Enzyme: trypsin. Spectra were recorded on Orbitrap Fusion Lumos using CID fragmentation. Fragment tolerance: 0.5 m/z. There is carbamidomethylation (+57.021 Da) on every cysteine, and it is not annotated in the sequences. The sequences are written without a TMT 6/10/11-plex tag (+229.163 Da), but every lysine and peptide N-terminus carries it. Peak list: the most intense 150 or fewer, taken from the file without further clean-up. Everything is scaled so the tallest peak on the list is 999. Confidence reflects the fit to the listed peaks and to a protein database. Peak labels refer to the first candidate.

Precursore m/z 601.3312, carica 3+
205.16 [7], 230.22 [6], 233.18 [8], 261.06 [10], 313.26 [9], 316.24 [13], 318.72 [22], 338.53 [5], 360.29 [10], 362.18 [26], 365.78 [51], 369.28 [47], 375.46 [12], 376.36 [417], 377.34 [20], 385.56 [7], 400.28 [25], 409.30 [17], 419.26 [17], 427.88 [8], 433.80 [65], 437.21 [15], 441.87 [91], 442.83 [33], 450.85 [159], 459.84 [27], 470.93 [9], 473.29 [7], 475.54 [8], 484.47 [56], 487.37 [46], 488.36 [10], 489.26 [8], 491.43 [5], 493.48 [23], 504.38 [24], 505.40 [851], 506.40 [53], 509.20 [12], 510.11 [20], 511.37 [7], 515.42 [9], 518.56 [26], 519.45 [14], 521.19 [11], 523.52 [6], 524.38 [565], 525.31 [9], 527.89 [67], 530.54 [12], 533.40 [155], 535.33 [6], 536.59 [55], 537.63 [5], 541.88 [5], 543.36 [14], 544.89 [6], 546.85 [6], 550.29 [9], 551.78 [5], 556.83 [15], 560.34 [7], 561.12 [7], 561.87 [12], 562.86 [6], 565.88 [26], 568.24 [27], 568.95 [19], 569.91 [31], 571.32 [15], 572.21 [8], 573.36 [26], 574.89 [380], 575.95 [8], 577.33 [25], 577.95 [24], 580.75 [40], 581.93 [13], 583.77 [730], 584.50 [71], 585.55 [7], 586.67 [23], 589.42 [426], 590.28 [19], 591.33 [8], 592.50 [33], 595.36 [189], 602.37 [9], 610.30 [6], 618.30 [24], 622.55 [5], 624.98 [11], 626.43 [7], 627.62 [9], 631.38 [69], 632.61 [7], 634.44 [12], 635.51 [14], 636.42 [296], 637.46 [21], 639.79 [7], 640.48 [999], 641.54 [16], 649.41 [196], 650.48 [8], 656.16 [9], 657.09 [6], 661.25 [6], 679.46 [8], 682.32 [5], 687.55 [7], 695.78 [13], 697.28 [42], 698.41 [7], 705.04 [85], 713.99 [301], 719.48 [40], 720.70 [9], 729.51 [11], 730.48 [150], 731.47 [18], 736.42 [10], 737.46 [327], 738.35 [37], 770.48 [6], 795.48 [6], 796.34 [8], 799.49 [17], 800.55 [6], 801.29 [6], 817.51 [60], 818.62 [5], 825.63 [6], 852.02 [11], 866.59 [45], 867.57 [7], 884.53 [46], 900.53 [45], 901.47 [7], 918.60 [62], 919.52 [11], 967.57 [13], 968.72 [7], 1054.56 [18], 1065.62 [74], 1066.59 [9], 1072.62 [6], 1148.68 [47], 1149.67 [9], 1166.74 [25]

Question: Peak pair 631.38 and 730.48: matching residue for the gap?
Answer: Here the gap is 99.10, a match for valine (V) with its residue mass of 99.07.

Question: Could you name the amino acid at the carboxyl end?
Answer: The residue is lysine (K).

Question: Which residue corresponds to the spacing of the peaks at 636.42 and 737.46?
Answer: The spacing of 101.04 matches threonine (T), whose residue mass is 101.05.

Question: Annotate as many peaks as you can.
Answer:
640.48 b10-H2O++
505.40 y2
583.77 b9++
524.38 b8-H2O++
376.36 y1
574.89 b9-H2O++
737.46 y4
713.99 b11++
636.42 y3
649.41 b10++
595.36 precursor-H2O+++
450.85 b7-H2O++
533.40 b8++
730.48 b5
705.04 b11-H2O++
1065.62 b8
631.38 b4
918.60 b7
817.51 b6
506.40 y2 iso1
369.28 y4++
1148.68 b9-H2O
487.37 y2-H2O
884.53 y5
900.53 b7-H2O
866.59 y5-H2O
719.48 y4-H2O
738.35 y4 iso1
459.84 b7++
400.28 b6-H2O++
1166.74 b9
618.30 y3-H2O
493.48 y6++
318.72 y3++
637.46 y3 iso1
377.34 y1 iso1
731.47 b5 iso1
919.52 b7 iso1
488.36 y2-H2O iso1
1066.59 b8 iso1
1149.67 b9-H2O iso1
867.57 y5-H2O iso1
901.47 b7-H2O iso1
818.62 b6 iso1

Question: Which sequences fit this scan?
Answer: SNSLVSTFTMEK
Assignment confidence: 99%